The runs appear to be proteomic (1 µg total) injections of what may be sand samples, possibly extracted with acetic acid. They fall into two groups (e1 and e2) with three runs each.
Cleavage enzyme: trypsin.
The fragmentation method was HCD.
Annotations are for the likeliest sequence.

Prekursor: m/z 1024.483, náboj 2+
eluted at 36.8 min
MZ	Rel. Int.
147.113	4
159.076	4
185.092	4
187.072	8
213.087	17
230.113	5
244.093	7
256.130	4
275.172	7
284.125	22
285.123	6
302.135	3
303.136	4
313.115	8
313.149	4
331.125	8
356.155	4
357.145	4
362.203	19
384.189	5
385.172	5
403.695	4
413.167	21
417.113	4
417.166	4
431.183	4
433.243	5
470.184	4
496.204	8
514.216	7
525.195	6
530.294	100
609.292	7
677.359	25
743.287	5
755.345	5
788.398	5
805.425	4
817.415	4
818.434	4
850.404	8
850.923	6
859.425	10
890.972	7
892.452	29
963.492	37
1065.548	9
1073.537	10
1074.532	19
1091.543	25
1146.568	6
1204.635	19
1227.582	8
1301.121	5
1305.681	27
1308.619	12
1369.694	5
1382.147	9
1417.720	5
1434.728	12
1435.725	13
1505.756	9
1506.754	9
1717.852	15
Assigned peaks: 147.113 is y1, 275.172 is y3, 362.203 is y4, 433.243 is y5, 530.294 is y6, 677.359 is y7, 805.425 is y8, 892.452 is y9, 963.492 is y10, 1091.543 is y11, 1204.635 is y12, 1305.681 is y13, 1434.728 is y14, 1505.756 is y15, 1717.852 is y17, 859.425 is y17++, 187.072 is b2, 244.093 is b3, 331.125 is b4, 743.287 is b8, 788.398 is y8-NH3, 1073.537 is y11-H2O, 1074.532 is y11-NH3, 850.923 is y17-NH3++, 313.115 is b4-H2O, 525.195 is b6-H2O, 159.076 is a2, 185.092 is int. SP, 213.087 is int. PD, 256.130 is int. PAS, 284.125 is int. PDA, 302.135 is int. AET, 313.149 is int. PASG, 384.189 is int. PASGA, 413.167 is int. PDAE, 514.216 is int. PDAET, 1435.725 is y14 isotope, 1506.754 is y15 isotope
Proposed peptide: ADGSPDAETLQASQFPASGAK [very strong, 99%]
Molecular formula: C86H134N24O34; Monoisotopic mass: 2046.9494 Da; Explained intensity: 78%; Bonds covered: 17 of 20; Stretches of unproven order: A1-D2, P5-D6, G19-A20